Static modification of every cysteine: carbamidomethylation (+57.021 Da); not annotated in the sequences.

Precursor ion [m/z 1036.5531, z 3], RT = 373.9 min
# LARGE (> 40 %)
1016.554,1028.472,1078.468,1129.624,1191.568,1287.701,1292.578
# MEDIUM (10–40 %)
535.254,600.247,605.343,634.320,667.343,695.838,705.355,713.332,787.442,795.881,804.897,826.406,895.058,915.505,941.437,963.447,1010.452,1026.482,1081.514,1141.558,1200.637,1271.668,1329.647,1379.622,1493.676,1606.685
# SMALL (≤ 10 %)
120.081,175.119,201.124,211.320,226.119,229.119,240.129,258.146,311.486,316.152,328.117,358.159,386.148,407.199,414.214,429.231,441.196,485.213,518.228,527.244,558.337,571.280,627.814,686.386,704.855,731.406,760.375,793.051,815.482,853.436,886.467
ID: SPGHLLPLFTEDTEALVSALTQTQAQALR - 90%
Modifications: none
Calculated monoisotopic mass: 3106.6299 Da
Error: +2.4 ppm
Bonds covered: 12 of 28
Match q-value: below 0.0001
Taxon: Toxoplasma gondii
Measured neutral mass: 3106.637 Da
Residues whose order the peaks leave open: S1-L6, P7-L8, F9-T13, E14-A15, L16-V17, S18-A19, A25-L28
Identified fragments: imm. F = 120.08, y1 = 175.12, internal VSA = 258.15, y5 = 558.34, b6 = 605.34, y6 = 686.39, b13^2 = 704.86, b14-18^2 = 760.38, y7 = 787.44, b15-18^2 = 795.88, b15^2 = 804.90, b8 = 815.48, y8 = 915.51, y9 = 1016.55, y10 = 1129.62, y12 = 1287.70

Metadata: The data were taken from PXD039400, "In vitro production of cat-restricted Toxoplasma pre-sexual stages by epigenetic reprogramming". The study's record names Homo sapiens and Toxoplasma gondii RH. Sample conditions: strain: RH AP2XII-1 mAID / AP2XI-2 mAID; material: infected human foreskin fibroblast cells; genotype: AP2XII-1 and AP2XI-2 conditional double knockdown (auxin-inducible degron); treatment: indole-3-acetic acid (AP2 depletion); time: 48 h; medium: DMEM with 10% fetal bovine serum. Digested with trypsin. Instrument of acquisition: Q Exactive HF.